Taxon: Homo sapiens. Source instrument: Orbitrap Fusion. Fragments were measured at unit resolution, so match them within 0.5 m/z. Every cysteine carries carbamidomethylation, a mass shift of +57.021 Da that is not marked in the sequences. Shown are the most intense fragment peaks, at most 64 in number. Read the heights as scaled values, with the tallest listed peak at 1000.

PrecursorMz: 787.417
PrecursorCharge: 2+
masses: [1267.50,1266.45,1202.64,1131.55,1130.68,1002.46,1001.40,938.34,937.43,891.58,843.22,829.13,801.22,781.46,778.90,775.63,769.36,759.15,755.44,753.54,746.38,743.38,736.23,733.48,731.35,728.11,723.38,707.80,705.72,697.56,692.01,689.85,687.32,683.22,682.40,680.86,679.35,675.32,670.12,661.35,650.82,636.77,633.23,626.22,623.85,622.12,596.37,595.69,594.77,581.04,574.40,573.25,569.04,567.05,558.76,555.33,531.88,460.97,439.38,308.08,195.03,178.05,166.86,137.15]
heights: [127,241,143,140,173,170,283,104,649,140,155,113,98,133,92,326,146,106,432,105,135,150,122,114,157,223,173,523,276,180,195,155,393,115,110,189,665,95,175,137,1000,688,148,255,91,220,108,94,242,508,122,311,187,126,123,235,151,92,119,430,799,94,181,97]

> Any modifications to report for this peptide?
Yes. To be listed: a heavy SILAC label on K4, oxidation on M13 and a heavy SILAC label on K14.

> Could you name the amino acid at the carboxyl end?
Lysine, i.e. K.

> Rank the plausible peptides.
GHIK[Label:13C(6)15N(2)]EPLGTHGHM[Oxidation]K[Label:13C(6)15N(2)] - secure, 99%

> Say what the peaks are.
m/z 195.03: b2
m/z 308.08: b3
m/z 555.33: b5-H2O
m/z 573.25: b5
m/z 574.40: b5 isotope
m/z 633.23: y5
m/z 636.77: b12++
m/z 1001.40: y9
m/z 1002.46: y9 isotope
m/z 1266.45: y11
m/z 1267.50: y11 isotope

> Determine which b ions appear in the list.
b2, b3, b5 and b12.